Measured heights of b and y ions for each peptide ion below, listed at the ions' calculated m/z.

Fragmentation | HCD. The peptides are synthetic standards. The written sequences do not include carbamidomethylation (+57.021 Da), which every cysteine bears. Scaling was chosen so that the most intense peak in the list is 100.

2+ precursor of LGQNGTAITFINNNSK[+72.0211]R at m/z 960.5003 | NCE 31
171.113 13 <b2>, 175.119 69 <y1>, 299.171 10 <b3>, 375.235 8 <y2>, 413.214 18 <b4>, 462.267 6 <y3>, 470.236 6 <b5>, 532.778 3 <y8^2>,
583.302 1 <y9^2>, 690.353 1 <y5>, 755.405 4 <b8>, 804.396 15 <y6>, 875.448 3 <y15^2>, 917.480 82 <y7>, 1003.521 100 <b10>, 1064.548 9 <y8>,
1165.596 26 <y9>, 1278.680 12 <y10>, 1349.717 14 <y11>, 1450.765 10 <y12>, 1458.734 1 <b14>, 1507.786 3 <y13>, 1621.829 4 <y14>

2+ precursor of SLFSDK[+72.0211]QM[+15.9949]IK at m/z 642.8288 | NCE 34
147.113 26 <y1>, 201.123 71 <b2>, 260.197 7 <y2>, 348.192 9 <b3>, 368.207 3 <y5^2>, 407.232 23 <y3>, 425.721 4 <y6^2>, 435.224 2 <b4>,
469.237 6 <y7^2>, 513.234 1 <b8^2>, 535.291 14 <y4>, 542.771 12 <y8^2>, 550.251 5 <b5>, 735.407 27 <y5>, 850.434 43 <y6>, 937.466 100 <y7>,
1084.534 51 <y8>

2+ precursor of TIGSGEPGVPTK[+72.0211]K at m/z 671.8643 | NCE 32
147.113 17 <y1>, 215.139 35 <b2>, 272.160 7 <b3>, 347.229 9 <y2>, 359.193 1 <b4>, 399.740 12 <y7^2>, 416.214 1 <b5>, 448.277 4 <y3>,
492.772 5 <y9^2>, 545.257 6 <b6>, 545.329 100 <y4>, 564.798 1 <y11^2>, 621.340 3 <y12^2>, 642.309 6 <b7>, 644.398 2 <y5>, 699.331 1 <b8>,
701.419 6 <y6>, 798.399 4 <b9>, 798.472 80 <y7>, 895.452 1 <b10>, 927.515 4 <y8>, 984.536 14 <y9>, 996.500 1 <b11>, 1071.568 7 <y10>,
1128.589 52 <y11>

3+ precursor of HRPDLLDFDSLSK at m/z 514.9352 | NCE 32
147.113 52 <y1>, 147.587 3 <b2^2>, 217.634 6 <y4^2>, 234.145 53 <y2>, 253.627 100 <b4^2>, 294.167 20 <b2>, 310.169 47 <b5^2>, 347.229 8 <y3>,
366.711 29 <b6^2>, 424.225 46 <b7^2>, 434.261 24 <y4>, 497.759 5 <b8^2>, 506.247 53 <b4>, 549.288 28 <y5>, 555.272 23 <b9^2>, 576.793 3 <y10^2>,
598.788 21 <b10^2>, 619.331 74 <b5>, 625.319 8 <y11^2>, 655.330 10 <b11^2>, 696.356 30 <y6>, 698.846 3 <b12^2>, 703.370 3 <y12^2>, 732.415 10 <b6>,
811.383 63 <y7>, 847.442 19 <b7>, 924.467 6 <y8>, 994.510 3 <b8>, 1037.551 8 <y9>, 1109.537 1 <b9>, 1152.578 1 <y10>, 1196.569 2 <b10>,
1249.631 1 <y11>

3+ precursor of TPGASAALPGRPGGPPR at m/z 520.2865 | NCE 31
175.119 78 <y1>, 199.108 16 <b2>, 256.129 11 <b3>, 272.172 17 <y2>, 327.166 14 <b4>, 397.225 4 <y8^2>, 426.246 4 <y4>, 445.751 12 <y9^2>,
537.812 15 <y11^2>, 556.273 14 <b7>, 567.307 3 <b13^2>, 573.331 9 <y12^2>, 580.320 19 <y6>, 616.847 61 <y13^2>, 652.365 20 <y14^2>, 680.876 100 <y15^2>,
729.402 20 <y16^2>, 890.495 5 <y9>, 1076.585 2 <b12>

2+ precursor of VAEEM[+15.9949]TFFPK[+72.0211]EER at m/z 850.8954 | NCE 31
171.113 29 <b2>, 175.119 25 <y1>, 300.155 16 <b3>, 304.162 18 <y2>, 429.198 11 <b4>, 433.204 7 <y3>, 439.224 7 <y6^2>, 512.759 1 <y7^2>,
563.282 1 <y8^2>, 576.233 4 <b5>, 633.320 5 <y4>, 701.321 1 <y10^2>, 730.373 100 <y5>, 765.843 1 <y11^2>, 801.361 1 <y12^2>, 877.441 57 <y6>,
1024.510 32 <y7>, 1068.471 2 <b9>, 1125.557 40 <y8>, 1272.593 9 <y9>, 1401.635 4 <y10>, 1530.678 2 <y11>

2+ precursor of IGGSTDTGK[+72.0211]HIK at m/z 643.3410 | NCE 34
147.113 23 <y1>, 171.113 35 <b2>, 228.134 26 <b3>, 260.197 18 <y2>, 315.166 5 <b4>, 397.256 42 <y3>, 435.738 3 <y7^2>, 486.261 15 <y8^2>,
529.777 12 <y9^2>, 531.241 3 <b6>, 558.288 21 <y10^2>, 586.799 55 <y11^2>, 597.372 9 <y4>, 654.393 40 <y5>, 755.441 54 <y6>, 870.468 59 <y7>,
971.516 49 <y8>, 1026.485 22 <b10>, 1058.548 15 <y9>, 1115.569 33 <y10>, 1139.569 5 <b11>, 1172.591 100 <y11>

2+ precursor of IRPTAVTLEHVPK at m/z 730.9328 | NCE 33
147.113 11 <y1>, 244.166 89 <y2>, 270.192 7 <b2>, 343.234 7 <y3>, 370.227 1 <b7^2>, 426.769 2 <b8^2>, 480.293 3 <y4>, 491.290 6 <b9^2>,
539.330 1 <b5>, 559.819 100 <b10^2>, 596.340 1 <y11^2>, 609.354 21 <b11^2>, 638.398 3 <b6>, 722.420 2 <y6>, 739.446 6 <b7>, 852.530 9 <b8>,
981.573 88 <b9>, 1118.632 25 <b10>, 1191.673 6 <y11>, 1217.700 59 <b11>

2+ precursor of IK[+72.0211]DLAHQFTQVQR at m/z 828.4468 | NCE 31
175.119 92 <y1>, 303.178 24 <y2>, 314.207 39 <b2>, 402.246 18 <y3>, 429.234 100 <b3>, 513.274 4 <b8^2>, 522.273 32 <y8^2>, 530.305 12 <y4>,
542.318 23 <b4>, 557.791 8 <y9^2>, 613.356 13 <b5>, 614.333 26 <y10^2>, 627.828 1 <b10^2>, 631.352 37 <y5>, 671.847 19 <y11^2>, 677.362 1 <b11^2>,
750.414 32 <b6>, 771.905 48 <y12^2>, 778.421 56 <y6>, 878.473 23 <b7>, 906.479 91 <y7>, 1025.542 7 <b8>, 1043.538 78 <y8>, 1114.575 47 <y9>,
1126.589 1 <b9>, 1227.659 23 <y10>, 1254.648 4 <b10>, 1342.686 53 <y11>, 1353.716 7 <b11>, 1481.775 2 <b12>

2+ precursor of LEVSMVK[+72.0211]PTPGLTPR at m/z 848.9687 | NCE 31
175.119 34 <y1>, 243.134 29 <b2>, 272.172 10 <y2>, 342.202 13 <b3>, 373.219 8 <y3>, 429.234 16 <b4>, 519.801 7 <y9^2>, 560.275 6 <b5>,
569.335 2 <y10^2>, 640.378 11 <y6>, 659.343 5 <b6>, 678.371 2 <y12^2>, 727.905 1 <y13^2>, 741.425 4 <y7>, 838.478 100 <y8>, 859.459 6 <b7>,
1038.594 37 <y9>, 1137.663 17 <y10>, 1268.703 6 <y11>, 1355.735 8 <y12>, 1425.766 1 <b13>, 1454.804 6 <y13>